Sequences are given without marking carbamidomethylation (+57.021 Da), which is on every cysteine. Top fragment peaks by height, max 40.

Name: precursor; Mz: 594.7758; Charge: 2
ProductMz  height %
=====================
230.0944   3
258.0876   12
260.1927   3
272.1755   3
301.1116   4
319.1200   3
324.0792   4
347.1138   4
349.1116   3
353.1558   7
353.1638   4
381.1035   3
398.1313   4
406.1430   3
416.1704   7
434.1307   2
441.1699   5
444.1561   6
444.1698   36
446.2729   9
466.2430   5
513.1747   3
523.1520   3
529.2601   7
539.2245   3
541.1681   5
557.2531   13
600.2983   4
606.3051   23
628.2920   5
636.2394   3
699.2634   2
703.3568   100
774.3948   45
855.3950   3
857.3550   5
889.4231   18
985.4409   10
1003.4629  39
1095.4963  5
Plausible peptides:
1. GQNDAPCWLK (confidence 0.99)
Modifications: only the fixed ones | Elemental formula: C51H77N15O16S | Precursor mass error: -1.9 ppm | Matched intensity: 75% | Cleavages seen: 7 of 9 | From protein: Galactose-specific lectin nattectin-like (LOC123739381, A0ABM3EFB7) | Location: 155-164 | Precursor neutral mass: 1187.537 Da | Residues whose order the peaks leave open: G1-Q2, L9-K10
Peak annotations:
ion	m/z
internal-PC-CO	230.0944
internal-PC	258.0876
y2+	260.1927
internal-NDA	301.1116
internal-CW-CO	319.1200
internal-CW	347.1138
b4-NH3+	398.1313
internal-DAPC	444.1561
internal-PCW	444.1698
y3+	446.2729
y9-H2O++	557.2531
y4+	606.3051
y5+	703.3568
y6+	774.3948
y7+	889.4231
y8+	1003.4629

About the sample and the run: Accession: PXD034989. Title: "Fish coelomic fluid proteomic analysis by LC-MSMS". The proteins had been digested by trypsin. MS used: timsTOF Pro.